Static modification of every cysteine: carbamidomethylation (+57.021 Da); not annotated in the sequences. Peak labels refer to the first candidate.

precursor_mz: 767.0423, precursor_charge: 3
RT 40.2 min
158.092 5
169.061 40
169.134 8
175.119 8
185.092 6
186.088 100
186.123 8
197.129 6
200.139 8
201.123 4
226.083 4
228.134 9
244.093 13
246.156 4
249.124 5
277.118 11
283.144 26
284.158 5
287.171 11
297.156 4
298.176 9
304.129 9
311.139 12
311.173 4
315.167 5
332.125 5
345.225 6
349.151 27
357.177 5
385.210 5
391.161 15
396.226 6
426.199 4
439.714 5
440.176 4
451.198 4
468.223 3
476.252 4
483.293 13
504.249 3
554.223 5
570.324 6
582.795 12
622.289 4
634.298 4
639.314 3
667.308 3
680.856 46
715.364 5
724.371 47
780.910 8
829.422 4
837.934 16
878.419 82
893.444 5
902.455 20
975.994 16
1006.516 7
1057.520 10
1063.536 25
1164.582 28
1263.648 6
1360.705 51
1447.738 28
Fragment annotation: 175.119 y1; 246.156 y2; 345.225 y3; 634.298 y5; 878.419 y7; 439.714 y7²⁺; 1006.516 y8; 1063.536 y9; 1164.582 y10; 582.795 y10²⁺; 1263.648 y11; 1360.705 y12; 680.856 y12²⁺; 1447.738 y13; 724.371 y13²⁺; 780.910 y14²⁺; 837.934 y15²⁺; 902.455 y16²⁺; 975.994 y17²⁺; 1057.520 y18²⁺; 186.088 b2; 349.151 b3; 715.364 y13-H2O²⁺; 829.422 y15-NH3²⁺; 893.444 y16-H2O²⁺; 169.061 b2-NH3; 332.125 b3-NH3; 158.092 a2; 169.134 internal PV-CO; 185.092 internal SP; 186.123 internal GK; 197.129 internal PV; 200.139 internal NI-CO; 201.123 internal IS; 226.083 internal EN-H2O; 228.134 internal NI; 244.093 internal EN; 249.124 internal FE-CO; 277.118 internal FE; 283.144 internal YF-CO; 284.158 internal SPV; 287.171 internal TGK; 297.156 internal NIS-H2O; 298.176 internal ISP; 311.139 internal YF; 315.167 internal NIS; 357.177 internal ENI; 385.210 internal SPVT; 391.161 internal FEN; 483.293 internal PVTGK; 504.249 internal FENI; 554.223 internal YFEN
Best candidate: GQYFENISPVTGKPFCEVAR
ID confidence: 0.99
Formula: C103H155N27O31S | Monoisotopic mass: 2298.1103 Da | Precursor mass error: -2.3 ppm | Matched intensity: 94% | Bonds covered: 16 of 19 | From protein: Aldehyde dehydrogenase family protein (MXAN_5040, Q1D2C8) | Protein positions: 33-52 | Taxon: Myxococcus xanthus | Observed mass: 2298.105 Da

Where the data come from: In terms of species, the sample is from Myxococcus xanthus DK 1622. Experimental condition: strain: DK1622 derivative. Proteins were cut into peptides with trypsin. Analysis was carried out on Q Exactive.